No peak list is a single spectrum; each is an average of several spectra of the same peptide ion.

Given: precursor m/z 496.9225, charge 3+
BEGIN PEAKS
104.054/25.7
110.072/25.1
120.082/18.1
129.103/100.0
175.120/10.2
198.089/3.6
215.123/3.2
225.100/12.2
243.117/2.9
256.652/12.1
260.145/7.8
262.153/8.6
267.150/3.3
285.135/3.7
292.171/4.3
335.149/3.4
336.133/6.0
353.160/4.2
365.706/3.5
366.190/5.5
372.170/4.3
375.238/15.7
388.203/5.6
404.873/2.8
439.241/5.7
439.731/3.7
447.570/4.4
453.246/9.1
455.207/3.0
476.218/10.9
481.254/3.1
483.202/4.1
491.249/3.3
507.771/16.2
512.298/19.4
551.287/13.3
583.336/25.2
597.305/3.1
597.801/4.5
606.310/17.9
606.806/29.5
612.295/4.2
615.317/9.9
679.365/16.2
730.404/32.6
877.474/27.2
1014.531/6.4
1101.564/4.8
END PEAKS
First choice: MKQSHFFAHLSR, 99%
Modified residues: none; Chemical formula: C67H101N21O16S; Calculated monoisotopic mass: 1487.7456 Da; From protein: 5'-deoxynucleotidase YfbR (yfbR, P76491); Residues: 1-12; Protein's organism: Escherichia coli
Fragment assignments: 104.05 [imm(M)] | 110.07 [imm(H)] | 120.08 [imm(F)] | 175.12 [y1] | 225.10 [internal SH] | 243.12 [b2-NH3] | 256.65 [y4²⁺] | 260.15 [b2] | 262.15 [y2] | 285.14 [internal HF] | 292.17 [y5²⁺] | 335.15 [internal QSH-H2O] | 353.16 [internal QSH] | 365.71 [y6²⁺] | 366.19 [internal FFA] | 372.17 [internal SHF] | 375.24 [y3] | 388.20 [b3] | 439.24 [y7²⁺] | 453.25 [y11³⁺] | 481.25 [internal KQSH] | 491.25 [precursor-NH3³⁺] | 507.77 [y8²⁺] | 512.30 [y4] | 551.29 [y9²⁺] | 583.34 [y5] | 606.31 [y10-H2O²⁺] | 606.81 [y10-NH3²⁺] | 612.30 [b5] | 615.32 [y10²⁺] | 679.37 [y11²⁺] | 730.40 [y6] | 877.47 [y7] | 1014.53 [y8] | 1101.56 [y9]

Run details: Sample origin: Escherichia coli. Fragment ions were generated by HCD.